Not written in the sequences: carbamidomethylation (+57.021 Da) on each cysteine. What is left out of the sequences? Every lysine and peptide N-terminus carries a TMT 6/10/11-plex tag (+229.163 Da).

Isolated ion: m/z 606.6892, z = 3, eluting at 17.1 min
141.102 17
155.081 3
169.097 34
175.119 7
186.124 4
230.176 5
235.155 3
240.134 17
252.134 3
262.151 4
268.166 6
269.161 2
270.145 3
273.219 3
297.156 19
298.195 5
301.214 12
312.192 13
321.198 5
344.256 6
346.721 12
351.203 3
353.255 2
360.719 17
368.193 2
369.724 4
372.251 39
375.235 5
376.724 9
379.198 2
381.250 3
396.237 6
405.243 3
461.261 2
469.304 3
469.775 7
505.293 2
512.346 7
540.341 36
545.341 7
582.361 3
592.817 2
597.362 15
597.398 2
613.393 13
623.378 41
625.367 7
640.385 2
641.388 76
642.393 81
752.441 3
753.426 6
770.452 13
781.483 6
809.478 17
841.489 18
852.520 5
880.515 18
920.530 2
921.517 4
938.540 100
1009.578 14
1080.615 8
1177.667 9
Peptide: AAPATPAAPAQPGLLSR (confident, 99%)
Formula: C78[13C]4H137N22[15N]O23
Calculated monoisotopic mass: 1817.0362 Da
Precursor mass error: +5.2 ppm
Share of listed intensity explained: 71%
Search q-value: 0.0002
Protein: Ribonuclease E (rne, P21513)
Location: 557-573
Measured neutral mass: 1817.046 Da
Marked peaks: 141.102 = int(AP-CO); 155.081 = int(PG); 169.097 = int(AP); 175.119 = y1; 240.134 = int(APA); 252.134 = int(PAT-H2O); 262.151 = y2; 268.166 = int(PGL); 270.145 = int(PAT); 297.156 = int(PAQ); 368.193 = int(APAQ); 375.235 = y3; 376.724 = y7-H2O(2+); 381.250 = int(PGLL); 461.261 = y9-NH3(2+); 469.775 = y9(2+); 505.293 = y10(2+); 545.341 = y5; 623.378 = b5-H2O; 625.367 = y6-NH3; 641.388 = b5; 642.393 = y6; 752.441 = y7-H2O; 753.426 = y7-NH3; 770.452 = y7; 809.478 = b7; 841.489 = y8; 852.520 = a8; 880.515 = b8; 920.530 = y9-H2O; 921.517 = y9-NH3; 938.540 = y9; 1009.578 = y10; 1080.615 = y11; 1177.667 = y12

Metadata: The sample analysed here came from Escherichia coli. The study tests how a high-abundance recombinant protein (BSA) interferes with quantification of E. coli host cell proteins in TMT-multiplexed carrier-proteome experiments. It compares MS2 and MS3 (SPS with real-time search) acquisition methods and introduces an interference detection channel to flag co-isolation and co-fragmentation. Sample details: strain: DH5-alpha; material: cell lysate digest; medium: LB broth. Protease used: trypsin. For these measurements the instrument was Orbitrap Fusion and fragmentation was done by HCD.